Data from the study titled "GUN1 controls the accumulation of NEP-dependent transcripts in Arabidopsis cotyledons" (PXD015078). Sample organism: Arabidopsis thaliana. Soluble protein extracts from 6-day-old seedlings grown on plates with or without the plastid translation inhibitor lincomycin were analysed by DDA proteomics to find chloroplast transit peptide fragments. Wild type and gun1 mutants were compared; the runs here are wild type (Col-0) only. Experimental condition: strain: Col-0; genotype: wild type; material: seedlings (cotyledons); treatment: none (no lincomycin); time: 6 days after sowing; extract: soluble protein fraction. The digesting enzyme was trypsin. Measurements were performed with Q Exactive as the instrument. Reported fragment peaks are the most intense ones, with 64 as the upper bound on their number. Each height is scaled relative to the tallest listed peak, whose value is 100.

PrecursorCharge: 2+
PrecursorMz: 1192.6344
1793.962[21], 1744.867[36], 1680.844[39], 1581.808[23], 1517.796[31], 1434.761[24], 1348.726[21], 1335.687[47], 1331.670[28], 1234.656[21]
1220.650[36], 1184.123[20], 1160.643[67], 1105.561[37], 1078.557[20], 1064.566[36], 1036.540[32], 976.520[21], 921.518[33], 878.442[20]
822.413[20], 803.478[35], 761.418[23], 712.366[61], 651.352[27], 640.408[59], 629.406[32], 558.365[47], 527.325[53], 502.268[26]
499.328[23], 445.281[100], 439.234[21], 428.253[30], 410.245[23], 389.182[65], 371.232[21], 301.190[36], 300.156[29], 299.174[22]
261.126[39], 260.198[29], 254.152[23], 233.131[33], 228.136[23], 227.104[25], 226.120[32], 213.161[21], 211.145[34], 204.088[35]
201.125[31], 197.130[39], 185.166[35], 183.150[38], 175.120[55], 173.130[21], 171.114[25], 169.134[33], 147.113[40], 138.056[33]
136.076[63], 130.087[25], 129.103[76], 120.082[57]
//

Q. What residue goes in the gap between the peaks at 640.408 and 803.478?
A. The interval measures 163.070 and matches tyrosine (Y), residue mass 163.063.

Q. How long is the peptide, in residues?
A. 21 amino acid residues.

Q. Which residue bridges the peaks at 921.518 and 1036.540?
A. The observed gap, 115.022, agrees with the residue mass of aspartate (D), 115.027.

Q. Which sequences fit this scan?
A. KGIEVLYM[Oxidation]VDAIDEYAIGQLK
Est. probability: 0.99

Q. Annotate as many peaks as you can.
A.
mz,ion
445.281,y(4)
129.103,y(1)-H2O
1160.643,p-CH4SO++
136.076,Imm-Y
640.408,b(6)
527.325,b(5)
558.365,y(5)
1335.687,y(12)
147.113,y(1)
1220.650,y(11)
1744.867,y(15)
803.478,b(7)
921.518,y(8)
629.406,y(6)
1036.540,y(9)
1517.796,y(14)-CH4SO
428.253,b(4)
260.198,y(2)
300.156,internal-GIE
130.087,y(1)-NH3
1434.761,y(13)
410.245,b(4)-H2O
1581.808,y(14)
499.328,a(5)
299.174,internal-IGQ
371.232,y(3)-NH3
1348.726,b(12)
1184.123,p-NH3++
878.442,b(15)++

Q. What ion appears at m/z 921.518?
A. m/z 921.518 is y(8): the last 8 residues (EYAIGQLK), charge 1+.

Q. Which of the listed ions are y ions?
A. y1, y2, y4, y5, y6, y8, y9, y11, y12, y13, y14 and y15.

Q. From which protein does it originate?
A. Heat shock protein 90-2 (HSP90-2, P55737), residues 485 to 505; it is shared, with other genes numbering 7.